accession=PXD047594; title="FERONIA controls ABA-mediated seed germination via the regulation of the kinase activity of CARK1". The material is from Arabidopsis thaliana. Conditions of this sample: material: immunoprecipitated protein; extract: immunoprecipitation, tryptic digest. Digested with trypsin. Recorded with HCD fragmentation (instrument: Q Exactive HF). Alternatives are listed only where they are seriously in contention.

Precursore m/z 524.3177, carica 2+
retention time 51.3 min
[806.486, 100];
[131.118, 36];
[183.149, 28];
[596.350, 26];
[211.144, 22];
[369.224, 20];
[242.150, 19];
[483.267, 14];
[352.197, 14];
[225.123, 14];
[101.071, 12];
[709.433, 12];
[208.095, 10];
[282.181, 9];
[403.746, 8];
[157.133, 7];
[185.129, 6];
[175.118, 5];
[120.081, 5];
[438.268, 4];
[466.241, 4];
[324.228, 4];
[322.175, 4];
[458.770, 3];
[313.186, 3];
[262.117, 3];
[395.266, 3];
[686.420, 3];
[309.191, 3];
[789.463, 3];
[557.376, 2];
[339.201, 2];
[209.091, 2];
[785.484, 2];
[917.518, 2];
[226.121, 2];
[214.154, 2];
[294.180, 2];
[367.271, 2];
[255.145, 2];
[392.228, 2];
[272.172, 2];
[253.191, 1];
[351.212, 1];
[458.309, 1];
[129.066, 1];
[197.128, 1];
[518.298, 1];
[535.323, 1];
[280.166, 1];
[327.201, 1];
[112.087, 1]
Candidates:
  LQPLLNPPR: confident
Modifications: none | Matched intensity: 74% | Measured neutral mass: 1046.621 Da | Specificity: one end was not made by the enzyme | Residues whose order the peaks leave open: L1-Q2
Assignments:
  101.07 imm Q
  112.09 imm R-NH3
  175.12 y1
  183.15 internal PL-CO
  211.14 internal PL
  214.15 a2
  225.12 b2-NH3
  242.15 b2
  255.15 y2-NH3
  272.17 y2
  322.18 b3-NH3
  324.23 internal PLL
  339.20 b3
  351.21 y3-H2O
  352.20 y3-NH3
  369.22 y3
  403.75 y7^2+
  438.27 internal PLLN
  466.24 y4-NH3
  483.27 y4
  535.32 internal PLLNP
  596.35 y5
  709.43 y6
  789.46 y7-NH3
  806.49 y7
  917.52 y8-NH3